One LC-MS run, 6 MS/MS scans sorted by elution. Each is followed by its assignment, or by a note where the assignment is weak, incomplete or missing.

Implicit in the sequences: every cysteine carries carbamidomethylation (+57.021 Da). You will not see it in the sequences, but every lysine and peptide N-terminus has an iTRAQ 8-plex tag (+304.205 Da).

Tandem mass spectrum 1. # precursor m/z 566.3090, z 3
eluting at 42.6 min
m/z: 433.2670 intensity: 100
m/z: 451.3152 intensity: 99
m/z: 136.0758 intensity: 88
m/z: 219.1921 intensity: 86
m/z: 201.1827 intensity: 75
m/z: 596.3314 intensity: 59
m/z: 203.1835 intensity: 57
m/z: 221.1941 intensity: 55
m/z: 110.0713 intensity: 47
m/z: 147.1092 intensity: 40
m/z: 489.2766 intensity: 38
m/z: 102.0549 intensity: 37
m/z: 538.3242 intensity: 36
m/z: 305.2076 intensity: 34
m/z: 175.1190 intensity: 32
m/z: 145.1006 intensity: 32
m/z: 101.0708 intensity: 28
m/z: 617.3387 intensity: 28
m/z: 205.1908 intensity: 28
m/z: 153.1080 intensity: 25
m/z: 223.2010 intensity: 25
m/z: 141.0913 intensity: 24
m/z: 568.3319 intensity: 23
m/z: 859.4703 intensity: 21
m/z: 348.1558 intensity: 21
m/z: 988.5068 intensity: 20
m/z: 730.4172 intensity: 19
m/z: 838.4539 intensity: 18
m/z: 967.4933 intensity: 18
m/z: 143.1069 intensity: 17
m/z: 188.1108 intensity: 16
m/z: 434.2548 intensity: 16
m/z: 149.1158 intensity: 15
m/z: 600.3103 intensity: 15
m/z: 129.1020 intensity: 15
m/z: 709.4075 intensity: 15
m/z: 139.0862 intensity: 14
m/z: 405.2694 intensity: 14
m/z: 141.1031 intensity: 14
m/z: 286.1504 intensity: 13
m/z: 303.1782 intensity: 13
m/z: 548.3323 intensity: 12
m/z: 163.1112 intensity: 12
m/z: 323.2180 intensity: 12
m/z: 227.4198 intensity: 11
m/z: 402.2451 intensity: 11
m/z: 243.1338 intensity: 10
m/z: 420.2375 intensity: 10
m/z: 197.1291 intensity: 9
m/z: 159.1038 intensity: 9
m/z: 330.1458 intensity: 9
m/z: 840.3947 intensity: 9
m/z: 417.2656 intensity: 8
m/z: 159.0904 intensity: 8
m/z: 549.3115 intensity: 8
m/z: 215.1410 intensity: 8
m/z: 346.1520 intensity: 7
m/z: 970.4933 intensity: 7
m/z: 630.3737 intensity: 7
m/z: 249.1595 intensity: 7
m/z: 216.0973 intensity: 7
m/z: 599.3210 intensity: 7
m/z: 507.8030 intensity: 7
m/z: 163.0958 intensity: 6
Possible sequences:
#1 QYLEELQSVQR (confidence 99%)
Modified residues: only the fixed ones | Intensity explained: 39% | Backbone bonds with an ion: 10 of 10 | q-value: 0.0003 | Observed mass: 1695.905 Da | Order not shown by the fragments: none
Annotated peaks:
mz,ion
175.1190,y1
303.1782,y2
402.2451,y3
489.2766,y4
617.3387,y5
730.4172,y6
859.4703,y7
988.5068,y8
433.2670,b1
596.3314,b2
709.4075,b3
838.4539,b4
967.4933,b5
286.1504,y2-17
599.3210,y5-18
600.3103,y5-17
970.4933,y8-18
405.2694,a1
568.3319,a2
101.0708,imm Q
102.0549,imm E
136.0758,imm Y

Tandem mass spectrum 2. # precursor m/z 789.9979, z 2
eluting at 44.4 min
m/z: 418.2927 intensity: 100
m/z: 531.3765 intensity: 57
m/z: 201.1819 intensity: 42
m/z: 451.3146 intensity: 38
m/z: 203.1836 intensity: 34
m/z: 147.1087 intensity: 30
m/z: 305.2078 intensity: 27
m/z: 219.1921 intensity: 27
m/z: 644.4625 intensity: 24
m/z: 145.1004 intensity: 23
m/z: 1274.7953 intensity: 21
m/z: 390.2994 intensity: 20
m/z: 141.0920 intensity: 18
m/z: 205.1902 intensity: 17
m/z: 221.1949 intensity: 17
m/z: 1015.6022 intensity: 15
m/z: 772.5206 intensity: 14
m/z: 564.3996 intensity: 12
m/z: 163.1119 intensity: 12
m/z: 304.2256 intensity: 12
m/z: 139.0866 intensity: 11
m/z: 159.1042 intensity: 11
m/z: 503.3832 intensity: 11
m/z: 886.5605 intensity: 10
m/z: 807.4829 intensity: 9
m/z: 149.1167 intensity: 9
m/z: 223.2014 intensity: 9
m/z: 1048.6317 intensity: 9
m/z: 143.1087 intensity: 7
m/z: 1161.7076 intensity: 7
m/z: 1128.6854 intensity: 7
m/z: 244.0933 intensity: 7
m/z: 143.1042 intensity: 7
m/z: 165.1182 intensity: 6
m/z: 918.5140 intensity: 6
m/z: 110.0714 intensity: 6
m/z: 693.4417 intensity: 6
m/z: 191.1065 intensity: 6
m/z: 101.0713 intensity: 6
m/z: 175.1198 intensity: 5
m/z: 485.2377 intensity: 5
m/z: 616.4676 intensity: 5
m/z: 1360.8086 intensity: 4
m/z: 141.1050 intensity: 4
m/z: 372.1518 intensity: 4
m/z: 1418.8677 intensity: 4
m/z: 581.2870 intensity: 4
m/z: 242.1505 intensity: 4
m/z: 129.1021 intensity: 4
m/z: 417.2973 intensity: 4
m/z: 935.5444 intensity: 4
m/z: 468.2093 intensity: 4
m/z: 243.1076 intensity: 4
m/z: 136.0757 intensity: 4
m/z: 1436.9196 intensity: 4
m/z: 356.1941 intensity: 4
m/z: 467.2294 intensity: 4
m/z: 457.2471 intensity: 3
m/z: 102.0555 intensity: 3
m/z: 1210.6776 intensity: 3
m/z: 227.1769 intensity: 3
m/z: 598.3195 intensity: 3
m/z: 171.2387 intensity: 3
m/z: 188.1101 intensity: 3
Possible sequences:
#1 LLLQNELK (confidence 80%)
#2 LILQNELK (confidence 20%)
The I/L forms fit the peaks equally well.
Observed mass: 1577.981 Da
Annotated peaks, taking the likeliest candidate:
mz,ion
451.3146,y1
564.3996,y2
693.4417,y3
807.4829,y4
935.5444,y5
1048.6317,y6
1161.7076,y7
418.2927,b1
531.3765,b2
644.4625,b3
772.5206,b4
886.5605,b5
1015.6022,b6
1128.6854,b7
918.5140,y5-17
390.2994,a1
503.3832,a2
616.4676,a3
242.1505,internal-LQ
243.1076,internal-QN
244.0933,internal-NE
372.1518,internal-QNE
101.0713,imm Q
102.0555,imm E

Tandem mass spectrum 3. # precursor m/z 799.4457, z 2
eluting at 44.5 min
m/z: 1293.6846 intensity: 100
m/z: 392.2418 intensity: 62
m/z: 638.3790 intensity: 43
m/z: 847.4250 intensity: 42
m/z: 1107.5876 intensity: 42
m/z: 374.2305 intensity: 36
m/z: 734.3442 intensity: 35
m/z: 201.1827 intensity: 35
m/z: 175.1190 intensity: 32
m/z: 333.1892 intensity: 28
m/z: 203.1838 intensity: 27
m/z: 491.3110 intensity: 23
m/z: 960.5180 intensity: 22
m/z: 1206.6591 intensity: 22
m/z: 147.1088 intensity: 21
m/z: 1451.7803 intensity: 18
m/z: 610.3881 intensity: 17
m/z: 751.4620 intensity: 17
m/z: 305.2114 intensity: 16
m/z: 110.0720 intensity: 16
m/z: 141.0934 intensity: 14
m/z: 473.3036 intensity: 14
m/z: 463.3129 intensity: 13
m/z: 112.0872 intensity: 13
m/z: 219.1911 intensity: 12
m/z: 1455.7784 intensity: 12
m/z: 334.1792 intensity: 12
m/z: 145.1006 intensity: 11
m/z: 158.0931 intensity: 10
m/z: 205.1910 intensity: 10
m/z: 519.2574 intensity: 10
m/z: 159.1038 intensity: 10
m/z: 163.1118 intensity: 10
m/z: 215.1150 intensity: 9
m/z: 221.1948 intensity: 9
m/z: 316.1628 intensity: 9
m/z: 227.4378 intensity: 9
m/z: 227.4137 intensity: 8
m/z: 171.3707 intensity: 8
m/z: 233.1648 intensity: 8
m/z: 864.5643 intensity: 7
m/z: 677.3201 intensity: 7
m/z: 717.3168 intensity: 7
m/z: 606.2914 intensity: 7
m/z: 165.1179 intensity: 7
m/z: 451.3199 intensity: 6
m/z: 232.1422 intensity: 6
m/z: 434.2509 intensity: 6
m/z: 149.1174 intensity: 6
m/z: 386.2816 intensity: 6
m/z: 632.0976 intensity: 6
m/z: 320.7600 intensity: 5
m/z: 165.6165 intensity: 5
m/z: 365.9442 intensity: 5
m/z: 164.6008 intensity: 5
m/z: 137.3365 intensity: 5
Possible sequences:
#1 SVFILGASGETGR (confidence 99%)
Modified residues: only the fixed ones | Intensity explained: 54% | Backbone bonds with an ion: 11 of 12 | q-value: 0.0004 | Observed mass: 1596.877 Da | Order not shown by the fragments: G9-E10
Annotated peaks:
mz,ion
175.1190,y1
232.1422,y2
333.1892,y3
519.2574,y5
606.2914,y6
677.3201,y7
734.3442,y8
847.4250,y9
960.5180,y10
1107.5876,y11
1206.6591,y12
392.2418,b1
491.3110,b2
638.3790,b3
751.4620,b4
864.5643,b5
158.0931,y1-17
215.1150,y2-17
316.1628,y3-17
717.3168,y8-17
473.3036,b2-18
463.3129,a2
610.3881,a3
112.0872,imm R-17
305.2114,tag ion

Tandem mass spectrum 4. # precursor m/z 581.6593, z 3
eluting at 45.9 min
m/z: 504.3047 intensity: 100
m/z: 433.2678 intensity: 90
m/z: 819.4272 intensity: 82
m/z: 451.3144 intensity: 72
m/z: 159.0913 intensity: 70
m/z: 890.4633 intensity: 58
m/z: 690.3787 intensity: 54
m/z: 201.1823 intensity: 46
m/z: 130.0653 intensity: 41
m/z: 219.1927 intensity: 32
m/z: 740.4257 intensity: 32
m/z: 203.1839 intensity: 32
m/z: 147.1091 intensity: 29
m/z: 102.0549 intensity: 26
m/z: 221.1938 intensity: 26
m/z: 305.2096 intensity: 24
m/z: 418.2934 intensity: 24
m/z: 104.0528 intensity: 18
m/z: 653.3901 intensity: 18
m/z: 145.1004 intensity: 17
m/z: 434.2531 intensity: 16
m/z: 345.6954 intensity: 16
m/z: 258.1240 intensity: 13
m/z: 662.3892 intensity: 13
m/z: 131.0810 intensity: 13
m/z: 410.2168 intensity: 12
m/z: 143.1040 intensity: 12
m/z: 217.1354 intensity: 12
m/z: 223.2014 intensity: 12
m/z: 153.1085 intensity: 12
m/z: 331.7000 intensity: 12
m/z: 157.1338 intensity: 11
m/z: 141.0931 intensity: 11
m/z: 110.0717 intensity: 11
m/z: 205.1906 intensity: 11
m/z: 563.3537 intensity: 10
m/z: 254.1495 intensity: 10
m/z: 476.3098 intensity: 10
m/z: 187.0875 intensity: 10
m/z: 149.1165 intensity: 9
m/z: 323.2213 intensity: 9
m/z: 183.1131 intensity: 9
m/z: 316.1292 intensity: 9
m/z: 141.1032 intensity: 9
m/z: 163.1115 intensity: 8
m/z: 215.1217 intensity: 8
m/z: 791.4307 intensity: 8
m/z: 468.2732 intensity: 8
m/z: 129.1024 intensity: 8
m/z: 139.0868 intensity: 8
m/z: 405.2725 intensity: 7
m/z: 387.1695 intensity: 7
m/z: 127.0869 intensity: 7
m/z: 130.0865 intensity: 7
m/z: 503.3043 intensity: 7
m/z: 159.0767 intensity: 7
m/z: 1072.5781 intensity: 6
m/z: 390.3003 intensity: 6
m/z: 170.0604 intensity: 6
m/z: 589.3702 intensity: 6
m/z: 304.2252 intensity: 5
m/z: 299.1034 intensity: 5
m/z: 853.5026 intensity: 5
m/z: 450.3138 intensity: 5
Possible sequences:
#1 QAWEAISAMK (confidence 99%)
Modified residues: only the fixed ones | Intensity explained: 57% | Backbone bonds with an ion: 8 of 9 | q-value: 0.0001 | Observed mass: 1741.956 Da | Order not shown by the fragments: A8-M9
Annotated peaks:
mz,ion
451.3144,y1
653.3901,y3
740.4257,y4
853.5026,y5
433.2678,b1
504.3047,b2
690.3787,b3
819.4272,b4
890.4633,b5
1072.5781,b7-18
405.2725,a1
476.3098,a2
662.3892,a3
791.4307,a4
131.0810,internal-SA-28
159.0767,internal-SA
258.1240,internal-AW
316.1292,internal-WE
102.0549,imm E
104.0528,imm M
159.0913,imm W
305.2096,tag ion

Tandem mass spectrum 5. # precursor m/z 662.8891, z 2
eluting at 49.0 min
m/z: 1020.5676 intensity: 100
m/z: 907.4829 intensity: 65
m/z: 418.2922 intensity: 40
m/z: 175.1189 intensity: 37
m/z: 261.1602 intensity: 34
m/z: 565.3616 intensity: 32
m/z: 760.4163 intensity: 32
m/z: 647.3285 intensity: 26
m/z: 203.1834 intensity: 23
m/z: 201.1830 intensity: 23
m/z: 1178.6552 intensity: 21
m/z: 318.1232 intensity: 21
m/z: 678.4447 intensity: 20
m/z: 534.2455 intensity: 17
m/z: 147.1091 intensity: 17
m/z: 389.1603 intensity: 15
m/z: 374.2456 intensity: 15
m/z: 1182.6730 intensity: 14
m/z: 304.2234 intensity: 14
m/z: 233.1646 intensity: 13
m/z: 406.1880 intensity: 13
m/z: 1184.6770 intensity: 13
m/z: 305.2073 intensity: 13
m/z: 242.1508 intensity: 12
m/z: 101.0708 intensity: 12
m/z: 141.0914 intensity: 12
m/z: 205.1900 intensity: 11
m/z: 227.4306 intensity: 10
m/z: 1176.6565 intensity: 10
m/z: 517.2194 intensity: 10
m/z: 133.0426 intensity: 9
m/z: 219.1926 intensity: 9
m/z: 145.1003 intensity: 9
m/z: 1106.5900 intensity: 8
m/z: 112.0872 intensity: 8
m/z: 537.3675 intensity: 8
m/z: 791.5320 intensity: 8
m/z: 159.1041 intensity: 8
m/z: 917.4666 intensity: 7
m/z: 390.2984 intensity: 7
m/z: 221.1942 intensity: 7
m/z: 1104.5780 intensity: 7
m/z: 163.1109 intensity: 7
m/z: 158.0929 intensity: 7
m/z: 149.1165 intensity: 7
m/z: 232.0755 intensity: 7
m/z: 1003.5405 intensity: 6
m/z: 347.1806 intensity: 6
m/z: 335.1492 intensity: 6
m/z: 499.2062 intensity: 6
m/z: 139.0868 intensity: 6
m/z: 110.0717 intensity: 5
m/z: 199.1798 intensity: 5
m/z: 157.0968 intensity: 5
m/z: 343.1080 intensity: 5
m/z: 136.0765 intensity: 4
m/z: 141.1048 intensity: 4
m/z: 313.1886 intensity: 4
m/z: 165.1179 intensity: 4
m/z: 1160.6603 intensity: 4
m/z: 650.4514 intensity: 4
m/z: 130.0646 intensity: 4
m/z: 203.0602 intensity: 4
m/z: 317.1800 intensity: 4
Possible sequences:
#1 IFIIQACR (confidence 45%)
#2 LFIIQACR (confidence 45%)
The I/L forms fit the peaks equally well.
Observed mass: 1323.764 Da
Annotated peaks, taking the likeliest candidate:
mz,ion
175.1189,y1
335.1492,y2
406.1880,y3
534.2455,y4
647.3285,y5
760.4163,y6
907.4829,y7
418.2922,b1
565.3616,b2
678.4447,b3
791.5320,b4
158.0929,y1-17
318.1232,y2-17
389.1603,y3-17
517.2194,y4-17
390.2984,a1
537.3675,a2
650.4514,a3
232.0755,internal-AC
233.1646,internal-FI-28
242.1508,internal-IQ
261.1602,internal-FI
313.1886,internal-IQA
374.2456,internal-FII
101.0708,imm Q
112.0872,imm R-17
133.0426,imm C(cam)

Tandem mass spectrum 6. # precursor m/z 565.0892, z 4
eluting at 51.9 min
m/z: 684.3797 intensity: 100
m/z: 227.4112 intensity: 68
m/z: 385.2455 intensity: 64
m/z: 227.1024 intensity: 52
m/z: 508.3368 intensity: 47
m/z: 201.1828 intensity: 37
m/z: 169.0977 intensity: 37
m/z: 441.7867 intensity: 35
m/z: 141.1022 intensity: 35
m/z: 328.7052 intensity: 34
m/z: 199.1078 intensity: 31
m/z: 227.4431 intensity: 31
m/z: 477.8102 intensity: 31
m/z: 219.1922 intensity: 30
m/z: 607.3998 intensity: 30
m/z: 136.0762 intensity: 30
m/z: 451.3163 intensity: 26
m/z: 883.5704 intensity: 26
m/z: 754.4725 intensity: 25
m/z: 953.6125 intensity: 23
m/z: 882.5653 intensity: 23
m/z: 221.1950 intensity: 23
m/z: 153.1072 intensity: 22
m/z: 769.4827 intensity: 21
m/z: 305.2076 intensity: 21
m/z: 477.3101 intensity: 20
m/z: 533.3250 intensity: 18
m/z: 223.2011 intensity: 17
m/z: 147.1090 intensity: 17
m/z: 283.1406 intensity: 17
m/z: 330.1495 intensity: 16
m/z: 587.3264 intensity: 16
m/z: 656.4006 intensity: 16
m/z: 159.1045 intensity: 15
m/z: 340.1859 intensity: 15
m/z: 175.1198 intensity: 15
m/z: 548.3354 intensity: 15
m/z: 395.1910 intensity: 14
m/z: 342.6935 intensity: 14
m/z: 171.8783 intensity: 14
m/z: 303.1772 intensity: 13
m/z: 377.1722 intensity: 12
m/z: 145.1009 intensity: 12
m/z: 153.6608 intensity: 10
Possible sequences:
#1 HTLLLAPAPELLPANVAGR (confidence 90%)
Modified residues: only the fixed ones | Intensity explained: 39% | Backbone bonds with an ion: 8 of 18 | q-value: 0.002 | Observed mass: 2256.328 Da | Order not shown by the fragments: H1-L3, P7-L12, A14-V16, A17-G18
Annotated peaks:
mz,ion
175.1198,y1
303.1772,y3
587.3264,y6
684.3797,y7
342.6935,y7^2
656.4006,b3
328.7052,b3^2
769.4827,b4
385.2455,b4^2
882.5653,b5
441.7867,b5^2
953.6125,b6
477.3101,b6^2
283.1406,internal-PAN
340.1859,internal-PEL
395.1910,internal-PAPE
883.5704,b5 iso1

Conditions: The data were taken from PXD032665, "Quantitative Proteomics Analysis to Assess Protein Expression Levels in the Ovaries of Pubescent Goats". The biological source of the sample is Capra hircus. Sample conditions: strain: Anhui white goat; material: ovary; itraq mix: prepubertal and pubertal ovaries. Protease for the digest: trypsin. The instrument used was Q Exactive HF.